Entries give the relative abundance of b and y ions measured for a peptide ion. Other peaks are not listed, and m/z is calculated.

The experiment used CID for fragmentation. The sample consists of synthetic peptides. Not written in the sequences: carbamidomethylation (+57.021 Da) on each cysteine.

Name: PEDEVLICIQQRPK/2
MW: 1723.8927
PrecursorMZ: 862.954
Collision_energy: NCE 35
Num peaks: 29
342.13 19 b3
400.27 9 y3
465.25 1 y7 2+
471.17 18 b4
521.79 3 y8 2+
528.33 11 y4
570.24 21 b5
578.34 3 y9 2+
627.87 6 y10 2+
656.38 29 y5
683.32 34 b6
692.39 25 y11 2+
741.37 11 b12 2+
749.91 26 y12 2+
769.47 27 y6
789.90 3 b13 2+
796.41 14 b7
814.43 8 y13 2+
929.50 100 y7
956.44 5 b8
1042.58 55 y8
1069.52 6 b9
1155.67 57 y9
1197.58 3 b10
1254.74 10 y10
1325.64 4 b11
1383.78 3 y11
1481.74 14 b12
1498.80 2 y12

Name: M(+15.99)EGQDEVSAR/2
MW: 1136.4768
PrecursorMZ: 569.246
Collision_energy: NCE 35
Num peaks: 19
175.12 6 y1
246.16 9 y2
277.09 21 b2
333.19 61 y3
334.11 16 b3
431.21 3 y8 2+
432.26 35 y4
462.17 15 b4
495.73 2 y9 2+
561.30 83 y5
577.19 9 b5
676.33 54 y6
706.23 8 b6
804.38 22 y7
805.30 25 b7
861.41 100 y8
892.34 4 b8
963.37 4 b9
990.45 6 y9

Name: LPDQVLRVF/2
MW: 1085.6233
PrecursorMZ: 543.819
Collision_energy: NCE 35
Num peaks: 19
166.09 2 y1
211.14 3 b2
265.15 5 y2
326.17 5 b3
411.75 27 b7 2+
421.26 20 y3
438.75 2 y7 2+
454.23 5 b4
461.28 20 b8 2+
487.28 100 y8 2+
534.34 34 y4
553.30 6 b5
633.41 19 y5
666.38 4 b6
761.47 14 y6
822.48 9 b7
876.49 21 y7
921.55 5 b8
973.55 6 y8

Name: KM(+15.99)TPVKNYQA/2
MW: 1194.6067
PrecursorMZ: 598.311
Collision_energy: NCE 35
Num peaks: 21
218.11 8 y2
276.14 6 b2
377.19 18 b3
381.18 8 y3
408.23 5 b7 2+
410.22 3 y7 2+
460.75 3 y8 2+
474.24 6 b4
489.76 17 b8 2+
495.22 11 y4
534.26 29 y9 2+
553.79 100 b9 2+
573.31 26 b5
623.31 14 y5
701.40 21 b6
722.38 3 y6
815.44 5 b7
819.44 33 y7
920.48 29 y8
978.51 18 b8
1067.52 42 y9

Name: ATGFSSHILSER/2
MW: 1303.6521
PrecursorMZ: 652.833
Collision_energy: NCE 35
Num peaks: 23
304.16 6 y2
377.18 9 b4
377.71 4 y6 2+
391.19 34 y3
401.20 3 b8 2+
421.23 2 y7 2+
464.21 10 b5
504.28 56 y4
538.28 20 y9 2+
551.25 5 b6
565.78 2 b11 2+
566.79 100 y10 2+
617.36 73 y5
688.30 15 b7
754.42 33 y6
801.39 35 b8
841.45 46 y7
914.47 28 b9
928.48 60 y8
1001.51 4 b10
1075.55 4 y9
1130.55 14 b11
1132.57 17 y10

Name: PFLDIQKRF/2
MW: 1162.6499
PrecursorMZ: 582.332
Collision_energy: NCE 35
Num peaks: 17
245.13 52 b2
322.19 20 y2
346.22 7 y5 2+
358.21 22 b3
450.28 26 y3
460.27 74 y7 2+
473.24 63 b4
499.79 39 b8 2+
533.81 85 y8 2+
578.34 4 y4
586.32 4 b5
691.42 63 y5
714.38 13 b6
806.45 100 y6
842.48 7 b7
919.54 91 y7
1066.60 11 y8

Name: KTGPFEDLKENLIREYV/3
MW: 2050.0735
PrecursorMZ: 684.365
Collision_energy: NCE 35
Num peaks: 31
230.15 1 b2
281.15 2 y2
330.67 1 b6 2+
508.77 2 b9 2+
518.28 2 y8 2+
531.29 2 b5
566.29 18 y4
573.30 9 b10 2+
582.32 12 y9 2+
630.32 21 b11 2+
638.87 100 y10 2+
660.34 6 b6
679.38 10 y5
696.38 3 y11 2+
743.40 6 b13 2+
760.90 5 y12 2+
775.36 44 b7
792.46 11 y6
821.45 10 b14 2+
834.44 2 y13 2+
882.96 10 y14 2+
885.97 10 b15 2+
888.45 14 b8
906.50 20 y7
911.47 50 y15 2+
962.00 89 y16 2+
967.50 14 b16 2+
1016.54 5 b9
1035.55 21 y8
1163.64 2 y9
1276.73 2 y10

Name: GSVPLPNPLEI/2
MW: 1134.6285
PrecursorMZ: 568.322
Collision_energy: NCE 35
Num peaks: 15
244.13 5 b3
261.14 5 y2
341.18 4 b4
374.23 2 y3
454.27 69 b5
471.28 52 y4
551.32 40 b6
585.32 4 y5
665.36 42 b7
682.38 100 y6
762.41 2 b8
795.46 8 y7
875.50 20 b9
892.51 64 y8
1004.54 21 b10

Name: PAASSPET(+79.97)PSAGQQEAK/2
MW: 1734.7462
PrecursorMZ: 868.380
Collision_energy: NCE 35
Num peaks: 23
327.17 2 b4
414.20 8 b5
458.23 1 y9 2+
475.25 2 y4
613.26 1 y11 2+
640.29 3 b7
660.33 10 y6
661.78 4 y12 2+
705.30 4 y13 2+
731.37 5 y7
748.82 2 y14 2+
784.34 3 y15 2+
818.40 3 y8
819.85 100 y16 2+
821.31 1 b8
915.45 47 y9
1096.47 3 y10
1225.51 4 y11
1322.56 19 y12
1409.59 4 y13
1496.63 2 y14
1518.61 1 b15
1589.65 1 b16

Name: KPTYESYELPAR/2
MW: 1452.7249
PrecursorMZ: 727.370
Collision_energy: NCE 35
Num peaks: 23
226.15 31 b2
343.21 32 y3
456.29 86 y4
482.74 3 y8 2+
490.27 6 b4
564.27 1 y9 2+
585.34 21 y5
604.80 1 b10 2+
614.80 3 y10 2+
619.31 20 b5
640.31 1 b11 2+
663.32 100 y11 2+
706.34 10 b6
748.40 22 y6
835.43 86 y7
869.40 6 b7
964.47 48 y8
998.45 51 b8
1111.53 32 b9
1127.54 79 y9
1228.58 92 y10
1279.62 11 b11
1325.64 83 y11